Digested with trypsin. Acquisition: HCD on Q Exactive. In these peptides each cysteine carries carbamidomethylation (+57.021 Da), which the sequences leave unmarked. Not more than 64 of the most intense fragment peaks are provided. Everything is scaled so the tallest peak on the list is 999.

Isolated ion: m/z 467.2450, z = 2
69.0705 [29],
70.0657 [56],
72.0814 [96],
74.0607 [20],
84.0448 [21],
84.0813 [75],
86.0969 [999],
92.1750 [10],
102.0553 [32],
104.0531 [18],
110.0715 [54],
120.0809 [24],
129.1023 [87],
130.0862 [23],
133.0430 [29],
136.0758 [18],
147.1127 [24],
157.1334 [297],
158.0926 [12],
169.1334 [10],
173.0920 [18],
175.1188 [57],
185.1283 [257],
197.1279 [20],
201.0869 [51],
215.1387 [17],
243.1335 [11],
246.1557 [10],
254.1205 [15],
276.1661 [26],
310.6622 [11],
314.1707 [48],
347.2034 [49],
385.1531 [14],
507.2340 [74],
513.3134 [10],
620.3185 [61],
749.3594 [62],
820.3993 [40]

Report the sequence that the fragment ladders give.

The uncharged mass of the precursor at m/z 467.2450 (2+) is 932.475 Da.

The y series is read from the C-terminus and starts from water plus a proton (19.018):
y1 175.1188: +156.1010 = R
y2 276.1661: +101.0473 = T
y3 347.2034: +71.0373 = A
y4 507.2340: +160.0306 = C(+57.02)
y5 620.3185: +113.0845 = L/I
y6 749.3594: +129.0409 = E
y7 820.3993: +71.0399 = A
Delta mass, final y ion to intact peptide (MH+): 113.08 = L/I

Reading from the N-terminal end, the b series starts at a proton (1.007):
b2 185.1283: +184.1210 = a gap, perhaps A + L/I
b3 314.1707: +129.0424 = E

The match is IAELCATR (calculated mass 932.475 Da). These steps cannot tell L from I.

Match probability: 0.99
Marked peaks: {"Imm-L/I": 86.0969, "a2+": 157.1334, "b2+": 185.1283, "y4+": 507.2340, "y6+": 749.3594, "y5+": 620.3185, "y1+": 175.1188, "int AE": 201.0869, "y3+": 347.2034, "b3+": 314.1707, "y7+": 820.3993, "Imm-E": 102.0553, "Imm-C(cam)": 133.0430, "y2+": 276.1661, "Imm-E-H2O": 84.0448, "Imm-T": 74.0607, "int AT": 173.0920, "int EL-CO": 215.1387, "y4++": 254.1205, "y1-NH3+": 158.0926, "y5++": 310.6622, "int EL": 243.1335}